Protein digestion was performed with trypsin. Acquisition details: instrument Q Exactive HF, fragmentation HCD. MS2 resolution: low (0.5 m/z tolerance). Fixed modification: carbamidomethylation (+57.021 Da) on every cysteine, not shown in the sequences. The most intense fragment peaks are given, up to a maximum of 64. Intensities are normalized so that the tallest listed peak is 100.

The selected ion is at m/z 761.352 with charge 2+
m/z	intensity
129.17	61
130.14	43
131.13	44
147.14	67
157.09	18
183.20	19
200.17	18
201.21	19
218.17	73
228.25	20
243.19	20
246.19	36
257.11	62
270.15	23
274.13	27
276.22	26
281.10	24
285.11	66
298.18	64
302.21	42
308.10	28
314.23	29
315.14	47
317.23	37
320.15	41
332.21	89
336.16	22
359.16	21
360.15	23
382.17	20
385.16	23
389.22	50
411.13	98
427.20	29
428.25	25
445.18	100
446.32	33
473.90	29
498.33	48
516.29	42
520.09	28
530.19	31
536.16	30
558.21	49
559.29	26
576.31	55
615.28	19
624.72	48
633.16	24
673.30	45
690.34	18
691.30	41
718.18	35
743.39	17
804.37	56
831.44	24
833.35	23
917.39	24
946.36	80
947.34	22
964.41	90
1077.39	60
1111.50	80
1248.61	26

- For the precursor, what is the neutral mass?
  The neutral mass is 1520.689 Da, from (m/z − 1.00728) × 2.

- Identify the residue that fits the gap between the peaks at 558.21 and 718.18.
  Peak-to-peak difference 159.97; matches cysteine (C) with carbamidomethylation, residue mass 160.03.

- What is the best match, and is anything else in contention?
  {"LCHFCIDMLNAK": 0.99}

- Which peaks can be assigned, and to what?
  129.17 -> y1-H2O | 147.14 -> y1 | 200.17 -> y2-H2O | 218.17 -> y2 | 246.19 -> a2 | 274.13 -> b2 | 314.23 -> y3-H2O | 332.21 -> y3 | 411.13 -> b3 | 427.20 -> y4-H2O | 445.18 -> y4 | 446.32 -> y4 isotope | 473.90 -> b7²⁺ or y8-H2O²⁺ | 558.21 -> b4 | 576.31 -> y5 | 624.72 -> y10²⁺ | 690.34 -> a5 | 691.30 -> y6 | 718.18 -> b5 | 804.37 -> y7 | 831.44 -> b6 | 946.36 -> b7 | 947.34 -> b7 isotope | 964.41 -> y8 | 1077.39 -> b8 | 1111.50 -> y9 | 1248.61 -> y10

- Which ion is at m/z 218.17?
  The ion y2 accounts for m/z 218.17: the last 2 residues (AK), charge 1+.